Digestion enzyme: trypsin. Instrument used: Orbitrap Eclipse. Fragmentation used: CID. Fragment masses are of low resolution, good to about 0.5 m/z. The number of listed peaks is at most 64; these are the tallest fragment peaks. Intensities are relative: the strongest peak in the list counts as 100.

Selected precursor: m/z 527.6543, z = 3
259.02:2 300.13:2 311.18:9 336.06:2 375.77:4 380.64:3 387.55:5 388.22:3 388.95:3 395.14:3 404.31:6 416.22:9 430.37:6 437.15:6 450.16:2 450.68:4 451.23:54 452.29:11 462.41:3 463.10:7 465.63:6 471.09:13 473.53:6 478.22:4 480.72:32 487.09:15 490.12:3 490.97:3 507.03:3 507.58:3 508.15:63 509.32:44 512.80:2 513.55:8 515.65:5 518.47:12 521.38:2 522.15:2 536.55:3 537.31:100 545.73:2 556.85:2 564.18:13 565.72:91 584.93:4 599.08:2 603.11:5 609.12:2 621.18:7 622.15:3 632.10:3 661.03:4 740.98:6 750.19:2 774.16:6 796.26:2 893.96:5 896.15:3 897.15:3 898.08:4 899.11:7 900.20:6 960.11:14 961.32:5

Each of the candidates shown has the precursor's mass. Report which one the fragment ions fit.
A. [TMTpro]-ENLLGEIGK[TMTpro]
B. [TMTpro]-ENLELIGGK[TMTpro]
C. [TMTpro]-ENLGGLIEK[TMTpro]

Option A: [TMTpro]-ENLLGEIGK[TMTpro].

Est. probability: 0.99
Assigned peaks: y1 = 451.23 | y2 = 508.15 | y3 = 621.18 | y3++ = 311.18 | y4 = 750.19 | b3 = 661.03 | b4 = 774.16 | b5++ = 416.22 | b6 = 960.11 | b6++ = 480.72 | b7++ = 537.31 | b8++ = 565.72 | y1 13C = 452.29 | y3 13C = 622.15